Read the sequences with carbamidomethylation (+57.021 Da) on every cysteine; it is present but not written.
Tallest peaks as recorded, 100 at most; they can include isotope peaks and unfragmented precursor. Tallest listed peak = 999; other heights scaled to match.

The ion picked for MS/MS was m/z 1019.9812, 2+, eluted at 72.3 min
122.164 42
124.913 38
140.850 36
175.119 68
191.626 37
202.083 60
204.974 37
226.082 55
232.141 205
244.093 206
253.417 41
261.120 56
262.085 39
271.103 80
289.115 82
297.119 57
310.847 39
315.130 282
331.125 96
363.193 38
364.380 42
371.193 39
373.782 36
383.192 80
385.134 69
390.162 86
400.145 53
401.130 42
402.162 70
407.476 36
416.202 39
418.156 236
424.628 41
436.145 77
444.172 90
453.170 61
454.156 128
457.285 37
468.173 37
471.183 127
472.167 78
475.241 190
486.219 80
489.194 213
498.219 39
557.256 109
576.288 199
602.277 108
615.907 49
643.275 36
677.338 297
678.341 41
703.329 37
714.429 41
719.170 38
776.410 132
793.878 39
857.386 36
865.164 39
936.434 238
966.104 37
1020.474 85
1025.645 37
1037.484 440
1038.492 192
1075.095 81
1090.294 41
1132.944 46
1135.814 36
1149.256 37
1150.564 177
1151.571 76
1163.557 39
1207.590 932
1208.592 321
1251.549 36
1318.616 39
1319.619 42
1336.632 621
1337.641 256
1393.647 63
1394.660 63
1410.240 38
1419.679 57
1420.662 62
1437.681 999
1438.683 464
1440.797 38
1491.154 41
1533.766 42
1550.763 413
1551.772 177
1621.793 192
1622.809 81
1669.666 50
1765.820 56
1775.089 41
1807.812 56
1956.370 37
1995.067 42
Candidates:
- SSNEALTEGLTCVTTGWGR: almost certain, 99%
Molecular formula: C84H135N25O32S; Calculated monoisotopic mass: 2037.9426 Da; Precursor mass error: +2.6 ppm; Matched intensity: 78%; Bond coverage: 15 of 18; Protein: Chymotrypsin-like protease CTRL-1 (CTRL, P40313); Species: Homo sapiens; Neutral mass: 2037.948 Da; Residues whose order the peaks leave open: S1-N3, G16-W17
Identified fragments: 175.119 (y1); 232.141 (y2); 475.241 (y4); 576.288 (y5); 677.338 (y6); 776.410 (y7); 936.434 (y8); 1037.484 (y9); 1150.564 (y10); 1207.590 (y11); 1336.632 (y12); 1437.681 (y13); 1550.763 (y14); 1621.793 (y15); 289.115 (b3); 418.156 (b4); 489.194 (b5); 602.277 (b6); 703.329 (b7); 1807.812 (b17); 1318.616 (y12-H2O); 1419.679 (y13-H2O); 1420.662 (y13-NH3); 271.103 (b3-H2O); 400.145 (b4-H2O); 401.130 (b4-NH3); 471.183 (b5-H2O); 472.167 (b5-NH3); 261.120 (a3); 390.162 (a4); 202.083 (internal SN); 226.082 (internal NE-H2O); 244.093 (internal NE); 262.085 (internal TC); 297.119 (internal NEA-H2O); 315.130 (internal NEA); 331.125 (internal SNE); 402.162 (internal SNEA); 678.341 (y6 13C); 1038.492 (y9 13C); 1151.571 (y10 13C); 1208.592 (y11 13C); 1319.619 (y12-H2O 13C); 1337.641 (y12 13C); 1438.683 (y13 13C); 1551.772 (y14 13C); 1622.809 (y15 13C)

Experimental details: organism=Homo sapiens. Sample conditions: clinical group: histologically normal; time: adult; material: pancreas; extract: basic reversed-phase peptide fractionation; method: basic reversed-phase fractionation, LTQ Orbitrap Elite; fraction: 18. Fragment ions were generated by HCD.